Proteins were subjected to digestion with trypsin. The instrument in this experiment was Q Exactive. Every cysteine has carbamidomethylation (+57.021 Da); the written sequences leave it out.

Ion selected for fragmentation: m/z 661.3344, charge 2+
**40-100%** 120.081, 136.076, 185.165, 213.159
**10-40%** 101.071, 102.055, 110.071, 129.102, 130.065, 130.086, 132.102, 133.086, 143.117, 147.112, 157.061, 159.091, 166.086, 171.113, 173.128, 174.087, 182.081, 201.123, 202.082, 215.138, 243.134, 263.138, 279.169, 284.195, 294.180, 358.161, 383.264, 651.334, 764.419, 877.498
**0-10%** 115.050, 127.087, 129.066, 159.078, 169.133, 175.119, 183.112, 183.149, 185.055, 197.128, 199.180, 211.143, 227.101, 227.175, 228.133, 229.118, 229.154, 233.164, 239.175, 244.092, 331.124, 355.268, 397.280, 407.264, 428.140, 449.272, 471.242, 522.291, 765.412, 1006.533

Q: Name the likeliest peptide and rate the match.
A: NSNELIEDLFK
Conf.: firm

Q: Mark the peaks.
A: imm. F 120.081 | b2 202.082 | y1-H2O 129.102 | y2 294.180 | y1 147.112 | y6 764.419 | imm. E 102.055 | y5 651.334 | y1-NH3 130.086 | y7 877.498 | a2 174.087 | IED internal 358.161 | y3 407.264 | b4-NH3 428.140 | b2-NH3 185.055 | y8 1006.533 | y4 522.291 | SNE internal 331.124 | LIED internal 471.242

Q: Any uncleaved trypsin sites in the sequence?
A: The peptide contains none.